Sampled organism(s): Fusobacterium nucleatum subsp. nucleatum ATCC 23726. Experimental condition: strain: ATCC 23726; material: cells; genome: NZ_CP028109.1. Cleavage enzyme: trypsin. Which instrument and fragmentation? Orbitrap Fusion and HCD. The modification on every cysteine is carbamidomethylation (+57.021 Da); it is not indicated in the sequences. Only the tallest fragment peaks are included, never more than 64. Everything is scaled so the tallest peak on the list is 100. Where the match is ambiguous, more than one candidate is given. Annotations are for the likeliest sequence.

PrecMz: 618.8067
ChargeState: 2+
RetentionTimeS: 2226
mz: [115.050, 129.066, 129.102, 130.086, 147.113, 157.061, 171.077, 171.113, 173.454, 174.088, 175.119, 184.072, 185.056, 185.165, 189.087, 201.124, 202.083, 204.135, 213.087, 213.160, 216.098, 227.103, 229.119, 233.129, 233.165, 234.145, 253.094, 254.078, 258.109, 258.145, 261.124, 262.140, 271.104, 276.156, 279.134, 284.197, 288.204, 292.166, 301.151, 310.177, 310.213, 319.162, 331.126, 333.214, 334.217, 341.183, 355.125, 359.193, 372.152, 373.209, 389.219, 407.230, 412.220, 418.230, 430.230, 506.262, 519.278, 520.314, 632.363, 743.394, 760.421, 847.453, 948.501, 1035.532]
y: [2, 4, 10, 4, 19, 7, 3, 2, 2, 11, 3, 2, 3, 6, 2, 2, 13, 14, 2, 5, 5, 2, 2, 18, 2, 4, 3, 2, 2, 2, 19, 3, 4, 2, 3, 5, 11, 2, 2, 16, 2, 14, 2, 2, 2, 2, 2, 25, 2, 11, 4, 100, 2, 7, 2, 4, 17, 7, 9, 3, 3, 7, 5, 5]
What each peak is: y1 +K (147.11) | y2 +G (204.14) | y3 +D (319.16) | y4 +V (418.23) | y5 +T (519.28) | y6 +I (632.36) | y7 +Q (760.42) | y8 +S (847.45) | y9 +T (948.50) | y10 +S (1035.53) | b2 +NS (202.08) | y1-H2O (129.10) | y1-NH3 (130.09) | y3-H2O (301.15) | y7-NH3 (743.39) | b2-H2O (184.07) | b2-NH3 (185.06) | b3-H2O (271.10) | b4-H2O (372.15) | a2 (174.09) | int(TSQI) (430.23)
Peptide call: NSSTSQITVDGK (0.99)
Modified residues: none
Formula: C49H85N15O22
Calculated monoisotopic mass: 1235.5994 Da
Precursor error: -0.4 ppm
Cleavages seen: 10 of 11
Source protein: Autotransporter domain-containing protein (HMPREF0397_1414, D5RDX9)
Protein positions: 1853-1864
Measured neutral mass: 1235.599 Da
Residues the ladder does not order: N1-S2